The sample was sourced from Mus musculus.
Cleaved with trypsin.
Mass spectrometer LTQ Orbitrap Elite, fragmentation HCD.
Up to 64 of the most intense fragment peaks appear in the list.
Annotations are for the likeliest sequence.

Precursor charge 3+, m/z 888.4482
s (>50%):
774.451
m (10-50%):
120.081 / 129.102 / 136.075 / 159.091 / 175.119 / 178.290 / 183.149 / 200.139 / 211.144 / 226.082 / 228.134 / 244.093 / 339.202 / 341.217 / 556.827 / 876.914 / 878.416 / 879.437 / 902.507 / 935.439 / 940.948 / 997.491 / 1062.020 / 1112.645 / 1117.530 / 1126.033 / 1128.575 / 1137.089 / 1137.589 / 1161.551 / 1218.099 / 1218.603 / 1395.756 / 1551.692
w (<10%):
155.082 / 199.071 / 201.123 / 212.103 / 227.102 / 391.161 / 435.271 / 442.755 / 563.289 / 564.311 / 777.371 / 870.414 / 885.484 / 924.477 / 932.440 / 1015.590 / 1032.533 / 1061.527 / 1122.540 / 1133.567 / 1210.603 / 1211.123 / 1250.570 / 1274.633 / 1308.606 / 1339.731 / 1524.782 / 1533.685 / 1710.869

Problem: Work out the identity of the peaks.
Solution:
y1 +R: 175.12
y3 +FL: 435.27
y4 +E: 564.31
y5^2 +L: 339.20
y6 +P: 774.45
y7 +Q: 902.51
y8 +L: 1015.59
y9 +P: 1112.65
y9^2: 556.83
y12 +GPE: 1395.76
y14 +WE: 1710.87
y15^2 +H: 924.48
y19^2: 1137.09
b2 +EN: 244.09
b3 +F: 391.16
b13: 1551.69
y7-NH3: 885.48
y7-H2O^2: 442.76
y19-NH3^2: 1128.58
b2-H2O: 226.08
b8-H2O: 935.44
b10-H2O: 1250.57
b13-H2O: 1533.69
int. GP: 155.08
int. PL-CO: 183.15
int. NL-CO: 200.14
int. PL: 211.14
int. PN: 212.10
int. PE: 227.10
int. NL: 228.13
int. PNLTH: 563.29
F immonium: 120.08
W immonium: 159.09
y19^2+i: 1137.59

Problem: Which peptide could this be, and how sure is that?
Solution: ENFPNLTHWEGPEPLQPLEFLR (0.99)

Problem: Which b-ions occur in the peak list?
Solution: b2, b3 and b13.

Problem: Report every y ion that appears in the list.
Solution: y1, y3, y4, y5, y6, y7, y8, y9, y12, y14, y15 and y19.

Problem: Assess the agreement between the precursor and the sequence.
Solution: Computed m/z 888.4466, giving +1.8 ppm error.